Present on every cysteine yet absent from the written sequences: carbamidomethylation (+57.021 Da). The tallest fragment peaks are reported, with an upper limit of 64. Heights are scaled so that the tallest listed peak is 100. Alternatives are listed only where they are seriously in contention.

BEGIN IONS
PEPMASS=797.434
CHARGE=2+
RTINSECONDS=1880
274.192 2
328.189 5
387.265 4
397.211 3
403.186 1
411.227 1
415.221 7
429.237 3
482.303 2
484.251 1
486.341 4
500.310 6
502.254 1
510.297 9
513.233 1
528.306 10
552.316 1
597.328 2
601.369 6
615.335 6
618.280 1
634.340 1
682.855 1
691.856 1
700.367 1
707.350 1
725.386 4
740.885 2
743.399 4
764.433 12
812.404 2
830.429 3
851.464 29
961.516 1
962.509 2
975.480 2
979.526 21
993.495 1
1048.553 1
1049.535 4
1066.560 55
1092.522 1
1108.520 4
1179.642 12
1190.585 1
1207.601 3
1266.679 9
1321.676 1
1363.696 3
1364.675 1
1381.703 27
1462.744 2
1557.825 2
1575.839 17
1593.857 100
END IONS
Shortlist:
  LVDSLSQSYDVIVR, firm
Modified residues: none
Chemical formula: C70H116N18O24
Theoretical neutral mass: 1592.8410 Da
Cleavages seen: 12 of 13
Precursor neutral mass: 1592.853 Da
Order not shown by the fragments: V13-R14
Identified fragments: y2 274.192; y4 486.341; y5 601.369; y6 764.433; y7 851.464; y8 979.526; y9 1066.560; y10 1179.642; y11 1266.679; y12 1381.703; y13++ 740.885; b3 328.189; b4 415.221; b5 528.306; b6 615.335; b7 743.399; b8 830.429; b9 993.495; b10 1108.520; b11 1207.601; y8-H2O 961.516; y8-NH3 962.509; y9-H2O 1048.553; y9-NH3 1049.535; y12-H2O 1363.696; y12-NH3 1364.675; b4-H2O 397.211; b5-H2O 510.297; b6-H2O 597.328; b7-H2O 725.386; b9-H2O 975.480; a5 500.310; p 1593.857; internal DSLS 403.186

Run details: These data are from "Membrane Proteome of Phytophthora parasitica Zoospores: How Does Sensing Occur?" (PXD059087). Taxon: Phytophthora nicotianae. Experimental condition: material: zoospore flagella membrane fraction; time: zoospore stage; medium: V8 liquid medium, then 2% water agar for 7 days, zoospores released in water; extract: membrane-enriched (Mem-PER), SDS-PAGE gel band in-gel tryptic digest. Proteins were digested with trypsin. Instrument used: timsTOF Pro.